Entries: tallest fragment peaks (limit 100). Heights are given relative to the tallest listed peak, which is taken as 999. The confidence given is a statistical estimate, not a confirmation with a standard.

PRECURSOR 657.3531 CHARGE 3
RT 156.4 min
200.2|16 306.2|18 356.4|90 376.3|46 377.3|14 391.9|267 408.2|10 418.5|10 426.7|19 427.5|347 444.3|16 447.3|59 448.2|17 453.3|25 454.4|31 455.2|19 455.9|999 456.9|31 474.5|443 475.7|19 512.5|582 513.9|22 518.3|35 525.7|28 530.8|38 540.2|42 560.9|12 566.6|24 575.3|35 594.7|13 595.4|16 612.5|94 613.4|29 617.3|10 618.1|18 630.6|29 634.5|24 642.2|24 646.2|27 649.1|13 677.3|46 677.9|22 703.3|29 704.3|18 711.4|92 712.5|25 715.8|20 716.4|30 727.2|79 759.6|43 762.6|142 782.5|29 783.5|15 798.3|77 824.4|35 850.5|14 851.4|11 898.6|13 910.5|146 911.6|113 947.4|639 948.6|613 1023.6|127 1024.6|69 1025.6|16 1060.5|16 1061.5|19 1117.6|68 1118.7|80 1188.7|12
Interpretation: (tmt)-VDPAVAAGLPFYSFMR
Confidence: firm, 99%
Other contenders: none in contention
Modifications: a TMT 6/10/11-plex tag on the N-terminus
Chemical formula: C90[13C]4H141N20[15N]O23S
Precursor error: +2.0 ppm
Bonds covered: 9 of 15
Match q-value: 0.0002
Protein: TLC domain (PAPYR_1922, A0ABQ8UTV7)
Position in protein: 210-225
Annotated peaks: y3 at 453.3, y4 at 540.2, y5 at 703.3, y7 at 947.4, y7++ at 474.5, y8 at 1060.5, y8++ at 530.8, y9 at 1117.6, b4 at 612.5, b5 at 711.4, b5++ at 356.4, b6 at 782.5, b6++ at 391.9, b7++ at 427.5, b8 at 910.5, b8++ at 455.9, b9 at 1023.6, b9++ at 512.5, b11++ at 634.5, b13++ at 759.6, b4 13C at 613.4, b5 13C at 712.5, b6 13C at 783.5, b9 13C at 1024.6

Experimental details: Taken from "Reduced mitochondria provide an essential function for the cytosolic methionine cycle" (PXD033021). The biological material was derived from Paratrimastix pyriformis. Conditions of this sample: material: cells; tmt channels: differential centrifugation subcellular fractions (LOPIT). Enzyme: trypsin. The instrument in this experiment was Orbitrap Fusion; ions were fragmented by CID. The fragment scans are low resolution (about ±0.5 m/z).